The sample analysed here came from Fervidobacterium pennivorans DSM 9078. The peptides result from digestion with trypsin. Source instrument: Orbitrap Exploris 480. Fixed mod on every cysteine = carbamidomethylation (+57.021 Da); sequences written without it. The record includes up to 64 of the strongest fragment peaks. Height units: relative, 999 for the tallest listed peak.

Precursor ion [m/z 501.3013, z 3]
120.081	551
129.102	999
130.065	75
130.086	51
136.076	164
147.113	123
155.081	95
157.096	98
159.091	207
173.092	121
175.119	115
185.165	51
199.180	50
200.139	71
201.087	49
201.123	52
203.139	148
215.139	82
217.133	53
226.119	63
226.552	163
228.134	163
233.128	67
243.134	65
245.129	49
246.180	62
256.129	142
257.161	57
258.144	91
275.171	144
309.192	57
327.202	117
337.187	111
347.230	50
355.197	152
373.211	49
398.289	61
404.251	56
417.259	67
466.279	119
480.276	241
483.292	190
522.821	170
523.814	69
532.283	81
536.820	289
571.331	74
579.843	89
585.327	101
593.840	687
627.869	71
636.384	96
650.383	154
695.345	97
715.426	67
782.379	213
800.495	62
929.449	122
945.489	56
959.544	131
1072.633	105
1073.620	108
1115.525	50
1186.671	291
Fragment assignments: 203.139: y2, 398.289: b3, 715.426: b6, 959.544: b8, 480.276: b8(2+), 1072.633: b9, 536.820: b9(2+), 1186.671: b10, 593.840: b10(2+), 650.383: b11(2+), 585.327: b10-NH3(2+), 120.081: immonium F, 136.076: immonium Y
Potential peptides:
1. LKRPYGPFLNIIA [confident, 99%]
Precursor error: +0.3 ppm
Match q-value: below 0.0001
Protein: ABC-type dipeptide transport system, periplasmic component (Ferpe_0761, H9UBI5)
Species: Fervidobacterium pennivorans
Cleavage: one end was not made by the enzyme
Order taken from the database: L1-R3, P4-G6, P7-F8, I12-A13